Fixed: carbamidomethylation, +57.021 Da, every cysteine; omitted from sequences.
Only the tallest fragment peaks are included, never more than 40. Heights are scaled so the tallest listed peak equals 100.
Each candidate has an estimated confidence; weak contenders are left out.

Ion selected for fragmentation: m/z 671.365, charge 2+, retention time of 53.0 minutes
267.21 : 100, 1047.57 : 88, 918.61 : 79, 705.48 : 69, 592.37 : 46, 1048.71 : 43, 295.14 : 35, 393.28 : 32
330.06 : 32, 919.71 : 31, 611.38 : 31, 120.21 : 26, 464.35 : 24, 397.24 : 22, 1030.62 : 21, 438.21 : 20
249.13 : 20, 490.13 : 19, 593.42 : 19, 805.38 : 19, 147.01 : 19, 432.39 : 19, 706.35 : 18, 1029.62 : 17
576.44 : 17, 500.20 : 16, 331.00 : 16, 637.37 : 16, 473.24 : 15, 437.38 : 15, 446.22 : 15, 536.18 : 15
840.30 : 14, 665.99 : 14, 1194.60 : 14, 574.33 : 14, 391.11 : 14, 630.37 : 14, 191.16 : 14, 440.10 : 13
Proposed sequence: FFENVLQAFVK, probability 99%
Theoretical neutral mass: 1340.7129 Da | Matched intensity: 65% | Neutral mass: 1340.715 Da
Peak annotations: 147.01 y1; 267.21 a2; 295.14 b2; 393.28 y3; 446.22 y4-18; 464.35 y4; 574.33 y5-18; 592.37 y5; 593.42 y5 M+1; 637.37 b5; 705.48 y6; 706.35 y6 M+1; 918.61 y8; 919.71 y8 M+1; 1029.62 y9-18; 1030.62 y9-17; 1047.57 y9; 1048.71 y9 M+1; 1194.60 y10

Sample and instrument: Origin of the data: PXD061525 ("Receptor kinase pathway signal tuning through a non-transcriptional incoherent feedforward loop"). The sample under study is from Arabidopsis thaliana. The study asks how CLE45 peptide signalling through the receptor kinase BAM3 regulates its downstream effector MAKR5 in Arabidopsis vascular development. MAKR5-GFP was immunoprecipitated from wild-type or bam3-2 backgrounds after mock or CLE45 treatment in three experiments (roots, seedlings, VISUAL-assay cotyledons). Interactors and MAKR5 phosphorylation were analysed by LC-MS/MS. The sample: treatment: CLE45 peptide; material: roots; dose: 20 nM; time: 3 h treatment; extract: anti-GFP immunoprecipitate, gel lane 15-250 kDa. Digestion of the proteins employed trypsin. Instrument: Orbitrap Fusion. Low-resolution MS/MS; allow 0.5 m/z on fragment masses.